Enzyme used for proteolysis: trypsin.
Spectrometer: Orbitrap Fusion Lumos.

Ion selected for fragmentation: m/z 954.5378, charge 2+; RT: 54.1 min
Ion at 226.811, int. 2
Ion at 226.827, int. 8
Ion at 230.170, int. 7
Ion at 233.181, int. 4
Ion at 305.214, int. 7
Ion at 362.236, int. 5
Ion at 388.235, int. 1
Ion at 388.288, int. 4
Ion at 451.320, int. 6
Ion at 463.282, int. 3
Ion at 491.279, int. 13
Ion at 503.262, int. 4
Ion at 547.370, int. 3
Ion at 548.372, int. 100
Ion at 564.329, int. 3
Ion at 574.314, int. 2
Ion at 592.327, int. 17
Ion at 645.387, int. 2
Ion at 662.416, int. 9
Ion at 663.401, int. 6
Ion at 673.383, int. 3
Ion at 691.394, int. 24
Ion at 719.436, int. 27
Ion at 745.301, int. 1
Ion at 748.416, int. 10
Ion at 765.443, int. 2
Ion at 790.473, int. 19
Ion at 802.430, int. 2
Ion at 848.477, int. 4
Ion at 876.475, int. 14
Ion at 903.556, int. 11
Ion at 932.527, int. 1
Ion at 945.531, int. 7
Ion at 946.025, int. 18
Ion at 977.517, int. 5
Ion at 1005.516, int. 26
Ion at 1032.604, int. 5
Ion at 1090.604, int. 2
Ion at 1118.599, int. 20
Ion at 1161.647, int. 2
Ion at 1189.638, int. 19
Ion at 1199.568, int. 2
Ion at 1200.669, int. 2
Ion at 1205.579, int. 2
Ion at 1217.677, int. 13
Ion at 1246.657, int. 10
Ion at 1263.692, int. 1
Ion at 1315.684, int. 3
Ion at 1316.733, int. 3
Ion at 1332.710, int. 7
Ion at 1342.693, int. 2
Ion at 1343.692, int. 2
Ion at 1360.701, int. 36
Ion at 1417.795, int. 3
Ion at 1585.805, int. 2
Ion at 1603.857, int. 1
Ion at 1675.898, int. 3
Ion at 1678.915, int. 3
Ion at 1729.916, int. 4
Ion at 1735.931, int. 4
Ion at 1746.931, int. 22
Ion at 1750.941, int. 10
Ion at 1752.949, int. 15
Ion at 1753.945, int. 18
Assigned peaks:
451.32 → y(1)
548.37 → y(2)
662.42 → y(3)
719.44 → y(4)
790.47 → y(5)
903.56 → y(6)
1032.60 → y(7)
1217.68 → y(9)
1417.80 → y(11)
362.24 → b(1)
491.28 → b(2)
592.33 → b(3)
691.39 → b(4)
748.42 → b(5)
876.48 → b(6)
1005.52 → b(7)
1118.60 → b(8)
1189.64 → b(9)
1246.66 → b(10)
1360.70 → b(11)
645.39 → y(3)-NH3
574.31 → b(3)-H2O
673.38 → b(4)-H2O
1342.69 → b(11)-H2O
463.28 → a(2)
564.33 → a(3)
663.40 → a(4)
848.48 → a(6)
977.52 → a(7)
1090.60 → a(8)
1161.65 → a(9)
1332.71 → a(11)
945.53 → prec-H2O^2
946.03 → prec-NH3^2
305.21 → intact tag
1343.69 → b(11)-H2O+i
Call: [+304.2071]-GETVGQELAGNPK[+304.2071] (confidence 0.99)
Modifications: a TMTpro tag on the N-terminus and a TMTpro tag on K13
Chemical formula: C70[13C]14H140N18[15N]4O27
Calculated monoisotopic mass: 1907.0609 Da
Precursor error: +0.1 ppm
Intensity explained: 77%
Bonds covered: 12 of 12
Order not shown by the fragments: none